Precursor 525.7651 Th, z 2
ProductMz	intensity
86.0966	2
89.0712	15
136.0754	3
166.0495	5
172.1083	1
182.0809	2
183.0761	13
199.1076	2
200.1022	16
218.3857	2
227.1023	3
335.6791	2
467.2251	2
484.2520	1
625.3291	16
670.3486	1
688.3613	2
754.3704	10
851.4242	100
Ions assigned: [(182.0809, "y1"), (625.3291, "y5"), (754.3704, "y6"), (851.4242, "y7"), (200.1022, "b2"), (183.0761, "b2-NH3"), (172.1083, "a2"), (199.1076, "PE-CO internal"), (227.1023, "PE internal"), (484.2520, "PETR internal"), (670.3486, "PETRVS internal"), (136.0754, "immonium Y")]
Interpretation: AQPETRVSY, 0.99
Mods: none
Formula: C45H71N13O16
Calculated mass: 1049.5142 Da
Precursor mass error: +1.4 ppm
Share of listed intensity explained: 86%
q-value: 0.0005
Source protein: Protein phosphatase 1 regulatory subunit 15B (PPP1R15B, Q5SWA1)
Position in protein: 54-62
Taxon: Homo sapiens
Neutral mass: 1049.516 Da

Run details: The sample was sourced from Homo sapiens. Peptides analyzed as is, no protease digest. Instrument = orbitrap.